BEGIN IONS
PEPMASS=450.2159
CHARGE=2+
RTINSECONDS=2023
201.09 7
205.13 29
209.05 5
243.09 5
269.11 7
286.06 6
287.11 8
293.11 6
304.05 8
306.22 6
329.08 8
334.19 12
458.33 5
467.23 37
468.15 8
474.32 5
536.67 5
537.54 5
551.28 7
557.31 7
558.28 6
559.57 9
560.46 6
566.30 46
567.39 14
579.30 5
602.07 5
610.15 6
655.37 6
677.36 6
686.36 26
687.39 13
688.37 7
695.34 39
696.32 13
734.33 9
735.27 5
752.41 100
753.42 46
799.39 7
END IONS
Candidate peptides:
1) FGEVYER, probability 99%
Mods: none | Calculated monoisotopic mass: 898.4185 Da | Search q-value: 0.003 | Measured neutral mass: 898.417 Da | Order taken from the database: E6-R7
Matched peaks: b2 205.13; y2-NH3 287.11; y2 304.05; a3 306.22; b3 334.19; y3 467.23; y3 isotope 468.15; y4 566.30; y4 isotope 567.39; y5-H2O 677.36; y5 695.34; y5 isotope 696.32; y6-H2O 734.33; y6 752.41; y6 isotope 753.42

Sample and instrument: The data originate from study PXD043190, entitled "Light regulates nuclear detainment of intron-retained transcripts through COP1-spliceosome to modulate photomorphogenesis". Species: Arabidopsis thaliana. The sample: genotype: DCS6 overexpression (YFP tag); treatment: immunoprecipitation bait DCS6 (YFP tag). The digest was prepared with trypsin. Instrument used: Orbitrap Fusion. Fragmentation used: HCD. MS2 resolution: low (0.5 m/z tolerance).